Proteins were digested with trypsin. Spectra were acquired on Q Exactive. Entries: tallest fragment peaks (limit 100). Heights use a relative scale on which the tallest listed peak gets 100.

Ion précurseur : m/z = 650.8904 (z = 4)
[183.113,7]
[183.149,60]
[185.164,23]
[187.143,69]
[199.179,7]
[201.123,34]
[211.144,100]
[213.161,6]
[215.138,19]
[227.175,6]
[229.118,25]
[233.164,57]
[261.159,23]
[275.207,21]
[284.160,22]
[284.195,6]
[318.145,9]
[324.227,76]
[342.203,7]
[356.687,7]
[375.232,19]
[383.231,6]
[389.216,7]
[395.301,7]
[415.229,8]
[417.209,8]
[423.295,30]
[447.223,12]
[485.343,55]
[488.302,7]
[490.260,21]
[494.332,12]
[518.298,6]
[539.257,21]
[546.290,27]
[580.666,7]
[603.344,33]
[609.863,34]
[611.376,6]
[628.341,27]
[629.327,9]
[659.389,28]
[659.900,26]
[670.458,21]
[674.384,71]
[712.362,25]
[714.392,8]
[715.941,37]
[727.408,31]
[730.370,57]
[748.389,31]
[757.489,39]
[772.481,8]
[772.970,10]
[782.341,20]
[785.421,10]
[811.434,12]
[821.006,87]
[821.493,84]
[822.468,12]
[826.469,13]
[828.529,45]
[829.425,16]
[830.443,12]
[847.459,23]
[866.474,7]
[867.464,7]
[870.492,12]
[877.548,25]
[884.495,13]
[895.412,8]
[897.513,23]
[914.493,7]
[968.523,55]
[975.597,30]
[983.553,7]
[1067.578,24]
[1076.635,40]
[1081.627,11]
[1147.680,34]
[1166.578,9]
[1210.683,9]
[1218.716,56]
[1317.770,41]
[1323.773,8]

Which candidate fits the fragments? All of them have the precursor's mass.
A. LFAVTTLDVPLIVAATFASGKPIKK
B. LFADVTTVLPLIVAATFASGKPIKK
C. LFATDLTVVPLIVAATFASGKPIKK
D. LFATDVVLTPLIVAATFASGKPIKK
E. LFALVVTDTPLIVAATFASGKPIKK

(B)
b and y ions matched in the spectrum: 18 for A, 23 for B, 18 for C, 18 for D and 18 for E.

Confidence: 0.99
Fragment matches:
275.207 → y2
485.343 → y4
670.458 → y6
757.489 → y7
828.529 → y8
975.597 → y9
488.302 → y9(2+)
1076.635 → y10
1147.680 → y11
383.231 → y11(3+)
1218.716 → y12
609.863 → y12(2+)
1317.770 → y13
659.389 → y13(2+)
715.941 → y14(2+)
772.481 → y15(2+)
821.006 → y16(2+)
877.548 → y17(2+)
261.159 → b2
447.223 → b4
546.290 → b5
748.389 → b7
847.459 → b8
629.327 → b6-H2O
730.370 → b7-H2O
233.164 → a2
518.298 → a5
183.113 → internal-VT-H2O
183.149 → internal-LP-CO
185.164 → internal-VL-CO
199.179 → internal-LI-CO
201.123 → internal-VT
211.144 → internal-LP
213.161 → internal-VL
227.175 → internal-LI
284.195 → internal-IVA
324.227 → internal-LPL
423.295 → internal-VLPL
494.332 → internal-PLIVA